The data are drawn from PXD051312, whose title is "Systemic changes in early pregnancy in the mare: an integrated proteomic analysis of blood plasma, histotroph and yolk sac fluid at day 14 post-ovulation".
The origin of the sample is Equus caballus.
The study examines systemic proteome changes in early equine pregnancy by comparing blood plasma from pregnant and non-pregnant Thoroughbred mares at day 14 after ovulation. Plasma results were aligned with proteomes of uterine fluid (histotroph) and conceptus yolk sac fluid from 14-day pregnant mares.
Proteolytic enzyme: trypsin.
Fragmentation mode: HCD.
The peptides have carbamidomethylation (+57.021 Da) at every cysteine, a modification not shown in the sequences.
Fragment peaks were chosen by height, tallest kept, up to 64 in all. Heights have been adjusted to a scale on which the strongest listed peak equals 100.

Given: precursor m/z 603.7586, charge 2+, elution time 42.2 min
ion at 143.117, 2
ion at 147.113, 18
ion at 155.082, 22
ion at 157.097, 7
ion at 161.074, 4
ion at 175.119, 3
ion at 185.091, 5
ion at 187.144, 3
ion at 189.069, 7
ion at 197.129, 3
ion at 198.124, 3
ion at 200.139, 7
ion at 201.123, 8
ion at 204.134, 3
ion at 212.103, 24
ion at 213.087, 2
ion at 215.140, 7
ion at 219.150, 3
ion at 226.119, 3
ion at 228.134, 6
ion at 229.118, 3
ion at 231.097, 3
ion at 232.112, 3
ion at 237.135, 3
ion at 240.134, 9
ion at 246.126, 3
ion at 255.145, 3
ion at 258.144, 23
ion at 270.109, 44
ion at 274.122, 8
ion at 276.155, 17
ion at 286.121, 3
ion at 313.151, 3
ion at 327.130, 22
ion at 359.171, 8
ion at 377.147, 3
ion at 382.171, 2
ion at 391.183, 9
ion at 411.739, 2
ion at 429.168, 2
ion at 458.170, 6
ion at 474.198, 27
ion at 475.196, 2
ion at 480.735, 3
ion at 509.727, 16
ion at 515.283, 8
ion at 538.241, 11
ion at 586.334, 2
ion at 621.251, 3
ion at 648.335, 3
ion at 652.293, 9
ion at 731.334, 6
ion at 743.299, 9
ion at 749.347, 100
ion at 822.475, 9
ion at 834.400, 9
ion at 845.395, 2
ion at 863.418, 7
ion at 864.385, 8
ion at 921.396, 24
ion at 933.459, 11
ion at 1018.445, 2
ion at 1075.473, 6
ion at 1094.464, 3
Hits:
1. MGPGDPNFDEK 0.99
PTMs: none; Theoretical neutral mass: 1205.5023 Da; Precursor mass error: +0.3 ppm; Termini: one end was not made by the enzyme
Matched peaks: 147.113 = y1, 276.155 = y2, 391.183 = y3, 652.293 = y5, 749.347 = y6, 921.396 = y8, 1018.445 = y9, 509.727 = y9²⁺, 1075.473 = y10, 189.069 = b2, 286.121 = b3, 458.170 = b5, 258.144 = y2-H2O, 731.334 = y6-H2O, 161.074 = a2, 155.082 = int GP, 185.091 = int DP-CO, 212.103 = int PN, 213.087 = int DP, 270.109 = int PGD, 327.130 = int DPN, 359.171 = int PNF, 377.147 = int NFD, 474.198 = int DPNF